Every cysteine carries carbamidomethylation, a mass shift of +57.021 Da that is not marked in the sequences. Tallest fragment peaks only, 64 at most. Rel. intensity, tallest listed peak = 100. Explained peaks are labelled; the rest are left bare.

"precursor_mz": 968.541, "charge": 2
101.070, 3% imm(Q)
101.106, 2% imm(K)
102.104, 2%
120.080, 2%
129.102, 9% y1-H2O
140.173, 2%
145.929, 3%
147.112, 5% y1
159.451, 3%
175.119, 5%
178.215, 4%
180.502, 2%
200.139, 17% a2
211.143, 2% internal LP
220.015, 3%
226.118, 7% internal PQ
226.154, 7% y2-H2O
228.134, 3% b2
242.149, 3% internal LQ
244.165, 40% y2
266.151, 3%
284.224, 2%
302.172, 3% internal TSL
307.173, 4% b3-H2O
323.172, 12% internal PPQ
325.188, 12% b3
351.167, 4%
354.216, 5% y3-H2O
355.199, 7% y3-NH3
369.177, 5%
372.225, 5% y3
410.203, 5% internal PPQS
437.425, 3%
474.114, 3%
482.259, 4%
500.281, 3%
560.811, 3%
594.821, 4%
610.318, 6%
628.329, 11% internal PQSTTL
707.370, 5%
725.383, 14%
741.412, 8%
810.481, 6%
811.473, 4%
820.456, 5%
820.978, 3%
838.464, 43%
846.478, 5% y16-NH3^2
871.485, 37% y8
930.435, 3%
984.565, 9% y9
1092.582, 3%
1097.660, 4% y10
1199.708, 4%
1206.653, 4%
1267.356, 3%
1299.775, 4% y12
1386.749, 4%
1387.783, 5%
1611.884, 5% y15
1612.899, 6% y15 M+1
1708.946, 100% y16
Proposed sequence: NLPPQSTTLLPTTSLQPK (confidence 0.99)
Chemical formula: C86H146N22O28
Monoisotopic mass: 1935.0677 Da
Share of listed intensity explained: 65%
Cleavages seen: 9 of 17
Residues the ladder does not order: N1-L2, P4-S6, P11-L15

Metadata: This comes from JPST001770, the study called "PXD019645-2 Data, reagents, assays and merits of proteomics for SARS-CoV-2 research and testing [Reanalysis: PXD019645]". For digestion, trypsin was used. Measured on Orbitrap Fusion Lumos.